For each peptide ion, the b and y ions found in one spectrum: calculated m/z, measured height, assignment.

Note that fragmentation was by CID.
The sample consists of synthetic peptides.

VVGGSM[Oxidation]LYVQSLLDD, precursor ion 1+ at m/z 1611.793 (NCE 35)
547.254 / 2 "b6"
562.272 / 3 "y5"
660.339 / 10 "b7"
690.330 / 5 "y6"
789.399 / 8 "y7"
823.402 / 44 "b8"
922.470 / 58 "b9"
952.462 / 10 "y8"
1050.529 / 50 "b10"
1065.546 / 5 "y9"
1137.561 / 19 "b11"
1212.582 / 3 "y10"
1250.645 / 72 "b12"
1299.614 / 16 "y11"
1356.635 / 2 "y12"
1363.729 / 99 "b13"
1413.657 / 55 "y13"
1478.756 / 100 "b14"
1512.725 / 3 "y14"

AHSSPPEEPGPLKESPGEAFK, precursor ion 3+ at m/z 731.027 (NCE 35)
209.103 / 3 "b2"
247.634 / 3 "y4++"
296.135 / 3 "b3"
365.218 / 5 "y3"
383.167 / 3 "b4"
600.288 / 1 "b12++"
601.824 / 3 "y11++"
630.335 / 2 "y12++"
648.335 / 2 "y6"
664.336 / 2 "b13++"
678.862 / 22 "y13++"
706.315 / 3 "b7"
735.367 / 2 "y7"
743.383 / 3 "y14++"
835.358 / 6 "b8"
856.430 / 9 "y16++"
864.410 / 4 "y8"
904.957 / 36 "y17++"
913.931 / 2 "b18++"
948.473 / 84 "y18++"
949.450 / 13 "b19++"
992.505 / 100 "y9"
1022.984 / 2 "b20++"
1356.716 / 4 "y13"

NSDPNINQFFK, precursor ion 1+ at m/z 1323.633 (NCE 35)
569.308 / 2 "y4"
641.289 / 1 "b6"
683.351 / 7 "y5"
796.435 / 2 "y6"
883.390 / 2 "b8"
1007.531 / 100 "y8"
1030.459 / 3 "b9"
1122.558 / 3 "y9"
1177.527 / 3 "b10"
1209.590 / 2 "y10"

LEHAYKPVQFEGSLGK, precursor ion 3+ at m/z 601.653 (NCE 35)
243.134 / 5 "b2"
380.193 / 25 "b3"
451.230 / 15 "b4"
461.272 / 15 "y5"
469.758 / 15 "b8++"
531.285 / 20 "y10++"
533.788 / 5 "b9++"
590.314 / 95 "y6"
595.332 / 15 "y11++"
614.293 / 10 "b5"
671.843 / 5 "b11++"
676.864 / 40 "y12++"
712.383 / 100 "y13++"
737.383 / 35 "y7"
742.388 / 5 "b6"
743.870 / 5 "b13++"
780.912 / 85 "y14++"
828.923 / 10 "b15++"
865.441 / 15 "y8"
1061.563 / 25 "y10"

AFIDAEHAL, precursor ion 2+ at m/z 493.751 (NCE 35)
203.139 / 4 "y2"
219.113 / 42 "b2"
328.156 / 2 "y6++"
332.197 / 19 "b3"
340.198 / 7 "y3"
384.698 / 27 "y7++"
392.685 / 3 "b7++"
428.203 / 32 "b8++"
447.224 / 9 "b4"
458.232 / 11 "y8++"
469.241 / 16 "y4"
518.261 / 8 "b5"
540.278 / 14 "y5"
647.304 / 12 "b6"
655.305 / 62 "y6"
768.389 / 100 "y7"
784.362 / 8 "b7"
855.400 / 16 "b8"

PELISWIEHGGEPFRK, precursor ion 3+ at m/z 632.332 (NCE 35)
227.103 / 10 "b2"
340.187 / 11 "b3"
453.271 / 4 "b4"
464.243 / 8 "y8++"
528.765 / 3 "y9++"
540.303 / 3 "b5"
547.335 / 10 "y4"
553.287 / 4 "b9++"
581.798 / 2 "b10++"
585.307 / 7 "y10++"
610.309 / 6 "b11++"
674.830 / 3 "b12++"
678.346 / 7 "y11++"
721.862 / 30 "y12++"
726.382 / 2 "b6"
733.399 / 4 "y6"
778.404 / 43 "y13++"
790.421 / 10 "y7"
834.946 / 100 "y14++"
839.466 / 2 "b7"
874.941 / 2 "b15++"
899.468 / 27 "y15++"
927.480 / 4 "y8"
968.509 / 1 "b8"
1056.522 / 2 "y9"